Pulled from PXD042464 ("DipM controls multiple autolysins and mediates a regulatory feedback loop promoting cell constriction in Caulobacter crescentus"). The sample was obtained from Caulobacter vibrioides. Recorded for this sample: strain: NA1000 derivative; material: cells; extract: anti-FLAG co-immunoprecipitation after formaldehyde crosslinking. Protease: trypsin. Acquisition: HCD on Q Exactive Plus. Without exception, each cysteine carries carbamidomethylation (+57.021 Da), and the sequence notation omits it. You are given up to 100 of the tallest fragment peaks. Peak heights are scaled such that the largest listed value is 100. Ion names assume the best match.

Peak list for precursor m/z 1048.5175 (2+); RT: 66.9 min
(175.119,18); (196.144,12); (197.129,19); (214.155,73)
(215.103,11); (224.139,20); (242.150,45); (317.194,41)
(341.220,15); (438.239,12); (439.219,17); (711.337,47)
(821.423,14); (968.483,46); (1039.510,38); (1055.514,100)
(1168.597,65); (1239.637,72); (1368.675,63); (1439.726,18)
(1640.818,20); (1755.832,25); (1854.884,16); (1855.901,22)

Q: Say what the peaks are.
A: 175.119 y1 +R, 317.194 y3 +AA, 821.423 y7, 968.483 y8 +F, 1055.514 y9 +S, 1168.597 y10 +L, 1239.637 y11 +A, 1368.675 y12 +E, 1439.726 y13 +A, 1640.818 y15 +SN, 1755.832 y16 +D, 1854.884 y17 +V, 242.150 b2 +QL, 341.220 b3 +V, 224.139 b2-H2O, 438.239 b4-H2O, 439.219 b4-NH3, 711.337 b7-NH3, 214.155 a2, 1039.510 prec-H2O²⁺, 215.103 internal-VD, 1855.901 y17 isotope

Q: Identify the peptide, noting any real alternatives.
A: {"QLVDSNAEALSFFELDAAR": "99%"}

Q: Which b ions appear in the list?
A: b2 and b3.

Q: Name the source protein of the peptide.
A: Soluble lytic murein transglycosylase SdpA (sdpA, A0A0H3C7P1), residues 93 to 111.